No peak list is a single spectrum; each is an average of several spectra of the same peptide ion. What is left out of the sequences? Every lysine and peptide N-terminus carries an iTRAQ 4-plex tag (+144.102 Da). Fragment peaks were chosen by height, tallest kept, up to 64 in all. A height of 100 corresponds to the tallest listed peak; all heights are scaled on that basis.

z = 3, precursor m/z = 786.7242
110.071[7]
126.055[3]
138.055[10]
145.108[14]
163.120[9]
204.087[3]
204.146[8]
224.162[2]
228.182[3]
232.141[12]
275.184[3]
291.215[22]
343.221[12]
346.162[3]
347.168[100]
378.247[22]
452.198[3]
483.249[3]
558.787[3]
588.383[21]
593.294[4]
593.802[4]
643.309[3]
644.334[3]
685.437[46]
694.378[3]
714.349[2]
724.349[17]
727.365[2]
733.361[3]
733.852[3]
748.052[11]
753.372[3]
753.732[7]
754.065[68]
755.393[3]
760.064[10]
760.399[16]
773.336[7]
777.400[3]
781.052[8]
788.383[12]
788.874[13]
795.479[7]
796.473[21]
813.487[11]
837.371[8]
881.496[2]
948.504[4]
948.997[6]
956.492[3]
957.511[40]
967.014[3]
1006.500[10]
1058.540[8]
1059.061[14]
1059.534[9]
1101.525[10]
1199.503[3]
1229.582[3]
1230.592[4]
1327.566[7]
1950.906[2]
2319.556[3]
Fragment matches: y1 (291.215), y2 (378.247), y4 (588.383), y5 (685.437), y5^2+ (343.221), y6 (813.487), y16^2+ (1006.500), b1 (232.141), b2 (347.168), b5 (644.334), b9^2+ (558.787), b12^2+ (773.336), b13^2+ (837.371), y6-H2O (795.479), y6-NH3 (796.473), y16-H3PO4^2+ (957.511), b12-H3PO4^2+ (724.349), b13-H3PO4^2+ (788.383), a1 (204.146), prec-H3PO4^3+ (754.065), prec-NH3^3+ (781.052), cleaved tag (145.108), b13-H3PO4^2+ isotope (788.874)
Peptide: SDPSLTSQRS[Phospho]FDQPPLSK (more likely than not); SDPSLT[Phospho]SQRSFDQPPLSK (less likely); SDPSLTS[Phospho]QRSFDQPPLSK (less likely)
These differ only in where the modification sits.
Organism: Mus musculus

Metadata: The sample under study is from Mus musculus. How were the ions fragmented? By HCD.